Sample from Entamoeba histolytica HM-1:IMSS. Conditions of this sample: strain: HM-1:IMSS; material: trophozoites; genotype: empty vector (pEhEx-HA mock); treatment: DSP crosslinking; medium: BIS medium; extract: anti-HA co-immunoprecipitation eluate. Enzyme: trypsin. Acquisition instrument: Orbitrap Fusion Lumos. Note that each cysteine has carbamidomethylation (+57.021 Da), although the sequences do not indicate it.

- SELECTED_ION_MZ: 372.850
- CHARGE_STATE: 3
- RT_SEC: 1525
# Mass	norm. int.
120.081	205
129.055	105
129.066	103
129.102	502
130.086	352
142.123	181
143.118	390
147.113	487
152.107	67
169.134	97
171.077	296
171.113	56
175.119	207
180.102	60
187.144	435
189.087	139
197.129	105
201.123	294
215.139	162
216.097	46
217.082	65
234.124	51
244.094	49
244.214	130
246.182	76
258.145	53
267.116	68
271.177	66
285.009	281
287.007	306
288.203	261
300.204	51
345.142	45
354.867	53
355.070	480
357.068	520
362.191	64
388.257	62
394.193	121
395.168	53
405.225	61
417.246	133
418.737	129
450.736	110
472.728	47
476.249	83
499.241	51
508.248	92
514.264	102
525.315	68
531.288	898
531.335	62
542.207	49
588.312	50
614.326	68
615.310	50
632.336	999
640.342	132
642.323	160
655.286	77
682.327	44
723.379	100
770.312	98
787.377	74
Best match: TDLM[+15.9949]DHAAVK (prob. 0.99)
Modified residues: oxidation on M4 | Formula: C46H77N13O17S | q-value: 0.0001 | Protein: Rab family GTPase (EHI_143650, A0A8U0WP91) | Neutral mass: 1115.528 Da | Residues the ladder does not order: none
Fragment ions: y1-H2O+ at 129.102 | y1-NH3+ at 130.086 | y1+ at 147.113 | a2+ at 189.087 | b2+ at 217.082 | y2+ at 246.182 | y7-CH4SO++ at 362.191 | y4+ at 388.257 | y7++ at 394.193 | y8-CH4SO++ at 418.737 | y8++ at 450.736 | y9-CH4SO++ at 476.249 | y9-H2O++ at 499.241 | y9++ at 508.248 | y5+ at 525.315 | y6+ at 640.342 | y7-CH4SO+ at 723.379 | y7+ at 787.377